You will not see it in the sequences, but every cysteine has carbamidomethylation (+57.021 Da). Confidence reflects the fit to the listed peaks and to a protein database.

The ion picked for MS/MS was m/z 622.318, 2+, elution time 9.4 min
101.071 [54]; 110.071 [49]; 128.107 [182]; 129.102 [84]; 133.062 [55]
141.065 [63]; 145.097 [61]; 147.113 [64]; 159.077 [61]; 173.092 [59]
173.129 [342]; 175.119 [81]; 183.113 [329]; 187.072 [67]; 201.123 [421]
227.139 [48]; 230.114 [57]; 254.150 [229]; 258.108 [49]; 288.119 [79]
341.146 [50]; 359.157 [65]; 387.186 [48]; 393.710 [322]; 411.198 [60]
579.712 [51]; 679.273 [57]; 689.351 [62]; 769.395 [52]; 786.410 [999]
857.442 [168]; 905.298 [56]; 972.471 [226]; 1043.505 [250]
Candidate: VTAN[Deamidated]APGQQSAAK (confidence 0.99)
Elemental formula: C51H86N16O20 | Theoretical neutral mass: 1242.6204 Da | Protein match: Serine/threonine protein kinase (MXAN_4700, Q1D3A7) | Precursor neutral mass: 1242.621 Da
Peaks accounted for: 101.071 [Q immonium]; 129.102 [y1-H2O+]; 141.065 [SA-H2O internal]; 145.097 [TA-CO internal]; 147.113 [y1+]; 159.077 [SA internal]; 173.092 [TA internal]; 173.129 [a2+]; 183.113 [b2-H2O+]; 187.072 [AN[Deamidated] internal]; 201.123 [b2+]; 230.114 [SAA internal]; 254.150 [b3-H2O+]; 258.108 [AN[Deamidated]A internal]; 288.119 [TAN[Deamidated] internal]; 341.146 [N[Deamidated]APG internal]; 359.157 [TAN[Deamidated]A internal]; 387.186 [b4+]; 393.710 [y8++]; 411.198 [PGQQ internal]; 689.351 [y7+]; 769.395 [y8-NH3+]; 786.410 [y8+]; 857.442 [y9+]; 972.471 [y10+]; 1043.505 [y11+]

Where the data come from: The sample originates from Myxococcus xanthus DK 1622. Experimental condition: strain: DK1622 derivative. Digestion enzyme: trypsin. MS instrument: Q Exactive.